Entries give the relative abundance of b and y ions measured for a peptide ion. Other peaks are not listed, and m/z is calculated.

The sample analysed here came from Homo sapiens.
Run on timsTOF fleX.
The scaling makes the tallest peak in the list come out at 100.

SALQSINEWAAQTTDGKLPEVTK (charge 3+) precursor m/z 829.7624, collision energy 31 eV
272.160 9 b(3)
347.229 30 y(3)
400.219 64 b(4)
436.266 24 y(8)++
487.251 37 b(5)
573.324 31 y(5)
594.827 34 y(11)++
600.335 39 b(6)
658.856 44 y(12)++
686.408 10 y(6)
694.375 17 y(13)++
714.378 23 b(7)
729.894 25 y(14)++
814.503 22 y(7)
822.933 28 y(15)++
843.421 38 b(8)
871.525 10 y(8)
887.455 75 y(16)++
944.476 100 y(17)++
957.981 22 b(18)++
1001.018 25 y(18)++
1006.508 21 b(19)++
1029.500 20 b(9)
1044.534 48 y(19)++
1100.537 29 b(10)
1108.563 85 y(20)++
1165.105 23 y(21)++
1171.574 26 b(11)
1188.647 22 y(11)
1299.633 6 b(12)
1387.743 9 y(13)

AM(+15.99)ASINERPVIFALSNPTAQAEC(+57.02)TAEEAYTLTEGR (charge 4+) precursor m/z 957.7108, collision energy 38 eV
575.315 97 y(5)
676.362 62 y(6)
708.869 79 b(13)++
765.411 99 b(14)++
839.426 71 y(7)
889.420 44 b(8)
910.463 56 y(8)
1039.505 56 y(9)
1168.548 100 y(10)
1239.585 27 y(11)
1345.693 69 b(12)

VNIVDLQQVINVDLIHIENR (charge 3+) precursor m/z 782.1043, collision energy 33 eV
214.119 11 b(2)
327.203 26 b(3)
426.271 17 b(4)
531.289 20 y(4)
541.298 15 b(5)
554.809 18 y(9)++
611.831 29 y(10)++
654.382 27 b(6)
668.347 22 y(5)
668.373 40 y(11)++
717.907 26 y(12)++
781.432 15 y(6)
781.936 57 y(13)++
782.441 100 b(7)
845.965 53 y(14)++
894.516 4 y(7)
902.507 21 y(15)++
910.499 3 b(8)
960.021 56 y(16)++
1009.543 13 y(8)
1009.555 63 y(17)++
1009.568 74 b(9)
1066.097 15 y(18)++
1108.611 19 y(9)
1122.652 16 b(10)
1123.119 21 y(19)++
1222.654 9 y(10)
1335.738 8 y(11)
1335.763 20 b(12)
1563.874 12 b(14)